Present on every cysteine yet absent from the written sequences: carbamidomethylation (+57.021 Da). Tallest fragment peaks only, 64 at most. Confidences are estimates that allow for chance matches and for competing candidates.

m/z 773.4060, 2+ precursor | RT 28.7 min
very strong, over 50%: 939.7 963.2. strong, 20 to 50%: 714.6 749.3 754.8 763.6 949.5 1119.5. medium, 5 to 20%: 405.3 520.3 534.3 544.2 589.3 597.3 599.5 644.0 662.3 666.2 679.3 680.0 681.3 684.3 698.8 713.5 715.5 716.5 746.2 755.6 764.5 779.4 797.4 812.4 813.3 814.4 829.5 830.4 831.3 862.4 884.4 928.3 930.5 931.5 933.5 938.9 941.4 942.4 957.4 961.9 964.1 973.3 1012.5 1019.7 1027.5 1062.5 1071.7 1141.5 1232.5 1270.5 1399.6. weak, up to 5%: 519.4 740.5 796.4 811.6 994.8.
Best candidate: LAEIGLSLSQEEEK (confidence 99%)
Modifications: none
Molecular formula: C66H112N16O26
Theoretical neutral mass: 1544.7934 Da
Precursor mass error: +2.6 ppm
Explained intensity: 29%
Bonds covered: 12 of 13
Protein match: DNA-directed RNA polymerase subunit alpha (rpoA, A0A1F2PLK1)
Neutral mass: 1544.797 Da
Ions assigned: [(534.3, "y4+"), (662.3, "y5+"), (749.3, "y6+"), (862.4, "y7+"), (949.5, "y8+"), (1062.5, "y9+"), (1119.5, "y10+"), (1232.5, "y11+"), (681.3, "y12++"), (597.3, "b6+"), (684.3, "b7+"), (797.4, "b8+"), (884.4, "b9+"), (1012.5, "b10+"), (1141.5, "b11+"), (1270.5, "b12+"), (1399.6, "b13+"), (779.4, "b8-H2O+")]

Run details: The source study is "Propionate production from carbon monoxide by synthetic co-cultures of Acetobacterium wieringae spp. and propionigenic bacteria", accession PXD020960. Organisms in this study: Acetobacterium wieringae and Anaerotignum neopropionicum DSM 3847. Sample details: strain: Acetobacterium wieringae strain JM + Anaerotignum neopropionicum DSM 3847; material: cell pellet; treatment: carbon monoxide with 20 mM acetate; medium: basal medium with 1 mM formate, 0.1 g/L yeast extract, 20 mM acetate, CO/N2/CO2 (50:30:20) headspace; time: day 4; extract: SDS lysate, in-gel trypsin digest; fraction: gel slice 2. Digested with trypsin. Fragmentation by CID; spectra measured on LTQ Orbitrap. The fragment scans are low resolution (about ±0.5 m/z).